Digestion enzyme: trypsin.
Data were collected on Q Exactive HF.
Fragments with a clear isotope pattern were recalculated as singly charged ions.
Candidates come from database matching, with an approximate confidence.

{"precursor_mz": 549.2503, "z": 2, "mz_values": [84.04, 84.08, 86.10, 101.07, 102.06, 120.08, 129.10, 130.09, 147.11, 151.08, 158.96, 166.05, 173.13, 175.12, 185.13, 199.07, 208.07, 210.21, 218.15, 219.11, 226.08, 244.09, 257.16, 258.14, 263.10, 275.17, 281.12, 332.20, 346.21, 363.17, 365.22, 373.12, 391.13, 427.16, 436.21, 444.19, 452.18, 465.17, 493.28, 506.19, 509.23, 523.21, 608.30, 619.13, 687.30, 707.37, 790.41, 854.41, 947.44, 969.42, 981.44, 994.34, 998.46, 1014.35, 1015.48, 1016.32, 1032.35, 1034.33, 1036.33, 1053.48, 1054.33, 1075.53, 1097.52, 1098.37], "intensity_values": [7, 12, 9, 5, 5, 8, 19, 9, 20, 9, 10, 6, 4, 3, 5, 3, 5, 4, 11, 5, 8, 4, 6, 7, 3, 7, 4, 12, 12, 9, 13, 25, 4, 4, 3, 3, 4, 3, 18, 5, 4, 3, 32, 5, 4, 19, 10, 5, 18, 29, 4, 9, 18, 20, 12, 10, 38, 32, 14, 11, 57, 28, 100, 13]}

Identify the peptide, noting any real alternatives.
ENM[+15.9949]VDFAQK (99%)

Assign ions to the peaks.
84.04 imm(E-H2O); 84.08 imm(K-NH3); 101.07 imm(Q); 102.06 a1; 120.08 imm(F); 129.10 y1-H2O; 130.09 y1-NH3; 147.11 y1; 226.08 b2-H2O; 244.09 b2; 257.16 y2-H2O; 258.14 y2-NH3; 275.17 y2; 346.21 y3; 373.12 b3-H2O; 391.13 b3; 493.28 y4; 608.30 y5; 707.37 y6; 790.41 y7-CH4SO; 854.41 y7